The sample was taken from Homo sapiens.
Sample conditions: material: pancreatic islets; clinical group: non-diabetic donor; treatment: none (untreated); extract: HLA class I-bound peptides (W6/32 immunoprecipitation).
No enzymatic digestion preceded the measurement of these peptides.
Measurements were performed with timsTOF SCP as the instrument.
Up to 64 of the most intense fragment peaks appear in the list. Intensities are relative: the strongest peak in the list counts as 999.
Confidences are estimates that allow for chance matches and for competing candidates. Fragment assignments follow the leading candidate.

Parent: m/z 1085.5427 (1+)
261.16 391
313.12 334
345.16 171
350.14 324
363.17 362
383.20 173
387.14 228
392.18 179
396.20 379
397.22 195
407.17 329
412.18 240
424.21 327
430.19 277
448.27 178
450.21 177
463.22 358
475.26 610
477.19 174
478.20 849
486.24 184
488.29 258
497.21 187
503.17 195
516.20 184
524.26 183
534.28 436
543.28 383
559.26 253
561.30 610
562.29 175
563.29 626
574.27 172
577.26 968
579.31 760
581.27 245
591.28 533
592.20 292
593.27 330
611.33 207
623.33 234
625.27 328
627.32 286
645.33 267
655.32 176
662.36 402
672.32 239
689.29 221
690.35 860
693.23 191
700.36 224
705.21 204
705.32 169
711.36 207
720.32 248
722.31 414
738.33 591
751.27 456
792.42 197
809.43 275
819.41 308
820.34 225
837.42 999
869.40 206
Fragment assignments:
396.20: y3 +FMV
524.26: y4 +Q
261.16: b2 +FL
475.26: b4 +VD
562.29: b5 +S
690.35: b6 +Q
837.42: b7 +F
593.27: y5-H2O
672.32: b6-H2O
819.41: b7-H2O
662.36: a6
809.43: a7
345.16: SQF-H2O internal
363.17: SQF internal
407.17: QFM internal
430.19: VDSQ internal
478.20: DSQF internal
Candidate sequences:
* FLVDSQFMV	confident
Formula: C51H76N10O14S; Calculated mass: 1084.5263 Da; Mass error: +8.4 ppm; Intensity explained: 33%; Cleavages seen: 5 of 8; From protein: GPN-loop GTPase 3 (GPN3, Q9UHW5); Protein positions: 138-146; Organism: Homo sapiens; Residues the ladder does not order: F1-L2, V3-D4, M8-V9